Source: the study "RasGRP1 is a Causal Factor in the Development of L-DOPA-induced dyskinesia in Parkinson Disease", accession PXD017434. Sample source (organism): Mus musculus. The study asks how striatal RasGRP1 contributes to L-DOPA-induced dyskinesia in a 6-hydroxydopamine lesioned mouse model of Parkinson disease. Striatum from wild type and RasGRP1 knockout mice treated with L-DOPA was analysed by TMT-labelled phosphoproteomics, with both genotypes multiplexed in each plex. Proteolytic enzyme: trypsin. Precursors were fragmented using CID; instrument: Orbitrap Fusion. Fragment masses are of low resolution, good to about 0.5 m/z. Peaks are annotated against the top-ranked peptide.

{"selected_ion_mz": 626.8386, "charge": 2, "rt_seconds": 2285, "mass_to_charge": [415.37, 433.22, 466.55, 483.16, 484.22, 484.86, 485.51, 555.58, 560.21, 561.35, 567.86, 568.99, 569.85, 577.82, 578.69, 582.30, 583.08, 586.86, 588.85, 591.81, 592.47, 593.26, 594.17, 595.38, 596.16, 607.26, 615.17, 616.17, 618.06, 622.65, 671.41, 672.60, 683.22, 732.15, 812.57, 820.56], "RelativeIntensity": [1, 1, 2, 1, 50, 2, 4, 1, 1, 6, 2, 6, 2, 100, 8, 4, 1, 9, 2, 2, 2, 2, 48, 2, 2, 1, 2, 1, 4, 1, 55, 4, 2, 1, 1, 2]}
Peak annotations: none
Likeliest peptide: no peptide assigned
Measured neutral mass: 1251.663 Da